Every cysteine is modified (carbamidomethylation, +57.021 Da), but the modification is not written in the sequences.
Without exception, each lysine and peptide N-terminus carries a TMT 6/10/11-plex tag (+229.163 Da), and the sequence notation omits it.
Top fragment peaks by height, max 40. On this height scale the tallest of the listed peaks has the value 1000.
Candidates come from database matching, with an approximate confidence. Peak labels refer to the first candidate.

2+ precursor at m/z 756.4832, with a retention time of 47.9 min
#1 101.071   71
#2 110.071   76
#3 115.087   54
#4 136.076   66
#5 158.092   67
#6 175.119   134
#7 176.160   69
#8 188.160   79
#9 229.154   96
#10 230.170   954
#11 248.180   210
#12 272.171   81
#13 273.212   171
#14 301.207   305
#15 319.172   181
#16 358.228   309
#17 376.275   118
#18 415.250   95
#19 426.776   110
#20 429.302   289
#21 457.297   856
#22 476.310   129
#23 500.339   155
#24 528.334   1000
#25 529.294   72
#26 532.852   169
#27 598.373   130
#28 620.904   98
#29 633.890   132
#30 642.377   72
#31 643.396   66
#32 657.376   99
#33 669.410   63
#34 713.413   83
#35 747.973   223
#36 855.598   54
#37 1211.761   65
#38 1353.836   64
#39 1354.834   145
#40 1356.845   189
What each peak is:
158.092: y1-NH3+
175.119: y1+
230.170: cleaved tag
272.171: y2+
273.212: a1+
301.207: b1+
415.250: b2+
500.339: a3+
528.334: b3+
620.904: b7++
657.376: b4+
747.973: p-NH3++
855.598: y5+
1211.761: y8+
Sequences that fit:
* ANIEILKPR (confidence 99%)
Elemental formula: C63[13C]8H124N16[15N]2O17
Calculated monoisotopic mass: 1510.9601 Da
Mass error: -5.5 ppm
Bonds covered: 6 of 8
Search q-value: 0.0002
Stretches of unproven order: I5-K7

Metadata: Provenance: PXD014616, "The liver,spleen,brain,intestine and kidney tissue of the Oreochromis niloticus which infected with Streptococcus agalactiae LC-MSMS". Sample from Oreochromis niloticus niloticus. The sample was digested using trypsin. The peptide ions were fragmented by HCD; the mass spectrometer was Q Exactive.